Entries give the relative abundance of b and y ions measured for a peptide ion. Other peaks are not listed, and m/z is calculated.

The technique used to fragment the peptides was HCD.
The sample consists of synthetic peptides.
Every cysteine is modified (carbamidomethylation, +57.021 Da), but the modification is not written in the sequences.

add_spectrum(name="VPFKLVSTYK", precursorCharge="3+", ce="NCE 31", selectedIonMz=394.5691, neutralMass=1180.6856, mz=[541.8159,710.4083,147.1128,838.5033,498.2558,597.3243,493.2895,985.5717,310.1761,419.7553,436.7657,411.2238,197.1284], RelativeIntensity=[100.0,79.7,76.0,73.6,72.7,39.4,38.4,25.9,20.6,19.8,11.4,11.1,8.7], ann=["y9^2","y6","y1","y7","y4","y5","y8^2","y8","y2","y7^2","b8^2","y3","b2"])

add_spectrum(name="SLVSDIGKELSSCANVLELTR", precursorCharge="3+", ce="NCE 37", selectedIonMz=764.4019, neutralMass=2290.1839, mz=[201.1234,631.3774,844.4887,915.5258,518.2933,1249.6205,389.2507,1162.5885,175.1190,730.4457,1362.7046,300.1918,1491.7472,1075.5564,276.1666,929.4938,502.2508,387.2238,838.9354,1042.5779,810.4247,996.5070,1046.0411,615.3348,1676.8636,895.4775,830.9142,465.2505,672.3563,1619.8422,952.9910,887.4562], RelativeIntensity=[100.0,77.3,36.5,31.3,30.2,29.7,24.2,20.6,20.0,19.5,18.4,18.2,14.9,14.5,12.1,11.2,8.6,7.3,6.8,5.4,5.3,4.1,3.9,3.8,3.5,2.8,2.8,2.1,2.0,2.0,1.7,1.6], ann=["b2","y5","y7","y8","y4","y11","y3","y10","y1","y6","y12","b3","y13","y9","y2","b9","b5","b4","y15^2","b10","y14^2","y18^2","y19^2","b6","y15","y16^2","b16^2","b9^2","b7","y14","y17^2","b17^2"])

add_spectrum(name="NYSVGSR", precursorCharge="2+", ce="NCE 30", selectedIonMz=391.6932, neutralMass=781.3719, mz=[505.2729,175.1190,319.1725,418.2408,668.3362,278.1135,262.1510], RelativeIntensity=[100.0,44.7,32.8,30.2,14.2,12.2,5.1], ann=["y5","y1","y3","y4","y6","b2","y2"])

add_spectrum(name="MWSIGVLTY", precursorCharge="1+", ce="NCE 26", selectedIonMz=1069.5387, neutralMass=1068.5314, mz=[674.3331,787.4171,888.4648,575.2646,665.3868,405.1591,318.1271,752.4189,283.1288,552.3028,396.2129,518.2432,495.2813,938.4982,182.0812], RelativeIntensity=[100.0,57.3,35.1,34.8,34.7,32.6,32.3,25.5,21.6,17.7,17.3,9.3,5.3,3.2,1.6], ann=["b6","b7","b8","b5","y6","b3","b2","y7","y2","y5","y3","b4","y4","y8","y1"])

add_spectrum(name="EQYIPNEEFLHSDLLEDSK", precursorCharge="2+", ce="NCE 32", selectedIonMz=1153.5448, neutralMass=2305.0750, mz=[258.1085,421.1718,1772.8337,886.9205,1043.5004,234.1448,906.4415,1156.5845,704.3825,1303.6528,349.1718,478.2144,943.4625,819.4094,534.2559,591.2985,1432.6954,838.3941,1675.7810], RelativeIntensity=[100.0,92.9,56.0,48.9,28.1,26.0,23.5,13.7,11.2,10.9,10.7,10.6,9.2,7.8,6.9,6.4,5.9,5.2,3.6], ann=["b2","b3","y15","y15^2","y9","y2","y8","y10","y6","y11","y3","y4","y16^2","y7","b4","y5","y12","y14^2","y14"])

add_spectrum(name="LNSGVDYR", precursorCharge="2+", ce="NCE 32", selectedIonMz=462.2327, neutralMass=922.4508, mz=[338.1823,696.3311,810.3741,609.2991,228.1343,453.2092,552.2776,175.1190,315.1663,348.6692,276.6425,405.6907,372.1878], RelativeIntensity=[100.0,74.9,36.0,23.6,22.2,21.7,9.7,7.8,2.8,0.7,0.4,0.4,0.3], ann=["y2","y6","y7","y5","b2","y3","y4","y1","b3","y6^2","y4^2","y7^2","b4"])